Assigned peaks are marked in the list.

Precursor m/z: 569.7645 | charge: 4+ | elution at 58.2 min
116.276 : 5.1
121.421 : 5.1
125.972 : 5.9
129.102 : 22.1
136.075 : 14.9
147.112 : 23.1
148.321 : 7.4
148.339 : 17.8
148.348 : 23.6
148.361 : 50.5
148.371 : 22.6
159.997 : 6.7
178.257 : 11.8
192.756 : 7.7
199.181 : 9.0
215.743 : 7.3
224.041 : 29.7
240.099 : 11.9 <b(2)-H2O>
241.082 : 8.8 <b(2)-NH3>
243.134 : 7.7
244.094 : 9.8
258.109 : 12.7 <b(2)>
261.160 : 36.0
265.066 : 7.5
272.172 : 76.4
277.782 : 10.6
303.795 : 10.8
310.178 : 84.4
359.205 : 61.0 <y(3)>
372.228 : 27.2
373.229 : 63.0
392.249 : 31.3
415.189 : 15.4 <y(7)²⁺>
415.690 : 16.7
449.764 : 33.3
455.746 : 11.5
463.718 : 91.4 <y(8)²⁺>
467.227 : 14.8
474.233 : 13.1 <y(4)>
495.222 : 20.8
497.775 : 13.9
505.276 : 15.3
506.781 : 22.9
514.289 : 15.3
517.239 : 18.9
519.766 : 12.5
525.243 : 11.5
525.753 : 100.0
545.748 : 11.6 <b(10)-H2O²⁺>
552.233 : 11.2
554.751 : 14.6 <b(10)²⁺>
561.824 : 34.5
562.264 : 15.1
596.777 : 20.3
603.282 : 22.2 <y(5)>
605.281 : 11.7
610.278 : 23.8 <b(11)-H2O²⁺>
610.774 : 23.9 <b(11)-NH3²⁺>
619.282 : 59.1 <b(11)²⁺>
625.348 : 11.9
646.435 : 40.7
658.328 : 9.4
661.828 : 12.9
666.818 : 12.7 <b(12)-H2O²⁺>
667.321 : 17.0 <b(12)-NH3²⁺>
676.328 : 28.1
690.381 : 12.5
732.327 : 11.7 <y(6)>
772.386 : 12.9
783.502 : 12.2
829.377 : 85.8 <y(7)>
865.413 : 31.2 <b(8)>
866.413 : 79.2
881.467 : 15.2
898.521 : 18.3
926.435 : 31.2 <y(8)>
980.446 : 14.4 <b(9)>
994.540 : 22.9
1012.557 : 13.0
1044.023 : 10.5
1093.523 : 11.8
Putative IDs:
1. EQDKGHIGDQELPPEEDPSR, probability 99%
PTMs: none
Calculated monoisotopic mass: 2275.0353 Da
Share of listed intensity explained: 30%
Bonds covered: 11 of 19
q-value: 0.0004
Order not shown by the fragments: E1-Q2, D3-G8, P18-R20

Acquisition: The enzyme used for digestion was trypsin. Precursor fragmentation: HCD.